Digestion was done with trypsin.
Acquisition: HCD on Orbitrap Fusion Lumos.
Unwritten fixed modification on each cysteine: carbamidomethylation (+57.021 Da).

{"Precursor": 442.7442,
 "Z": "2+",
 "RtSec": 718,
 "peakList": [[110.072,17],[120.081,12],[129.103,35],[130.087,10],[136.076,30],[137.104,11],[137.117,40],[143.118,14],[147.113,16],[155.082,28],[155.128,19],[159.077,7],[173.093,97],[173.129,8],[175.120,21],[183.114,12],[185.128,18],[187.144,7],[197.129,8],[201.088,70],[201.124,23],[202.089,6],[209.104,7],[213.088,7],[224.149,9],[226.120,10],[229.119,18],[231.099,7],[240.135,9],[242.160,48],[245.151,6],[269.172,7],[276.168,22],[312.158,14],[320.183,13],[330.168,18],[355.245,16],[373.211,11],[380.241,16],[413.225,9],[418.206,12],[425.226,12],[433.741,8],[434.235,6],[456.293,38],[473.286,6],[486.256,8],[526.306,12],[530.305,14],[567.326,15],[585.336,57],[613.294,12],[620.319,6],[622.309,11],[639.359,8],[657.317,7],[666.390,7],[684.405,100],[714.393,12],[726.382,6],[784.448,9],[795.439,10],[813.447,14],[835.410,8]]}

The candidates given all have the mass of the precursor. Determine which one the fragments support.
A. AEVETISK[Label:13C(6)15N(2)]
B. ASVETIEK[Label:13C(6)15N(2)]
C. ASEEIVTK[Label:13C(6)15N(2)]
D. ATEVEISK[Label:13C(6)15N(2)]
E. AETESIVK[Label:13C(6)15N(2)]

A = AEVETISK[Label:13C(6)15N(2)]. Looking at matched b and y ions, we get 8 for A, 3 for B, 4 for C, 5 for D and 4 for E.

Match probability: 99%
Marked peaks:
| m/z | ion |
|---|---|
| 137.117 | y1-H2O |
| 155.128 | y1 |
| 173.093 | a2 |
| 173.129 | int IS-CO |
| 183.114 | int IS-H2O |
| 201.088 | b2 |
| 201.124 | int IS |
| 202.089 | b2 isotope |
| 213.088 | int ET-H2O |
| 224.149 | y2-H2O |
| 229.119 | int EV |
| 231.099 | int ET |
| 242.160 | y2 |
| 312.158 | int VET-H2O |
| 330.168 | int VET |
| 355.245 | y3 |
| 433.741 | parent-H2O^2+ |
| 434.235 | parent-NH3^2+ |
| 456.293 | y4 |
| 567.326 | y5-H2O |
| 585.336 | y5 |
| 666.390 | y6-H2O |
| 684.405 | y6 |
| 795.439 | y7-H2O |
| 813.447 | y7 |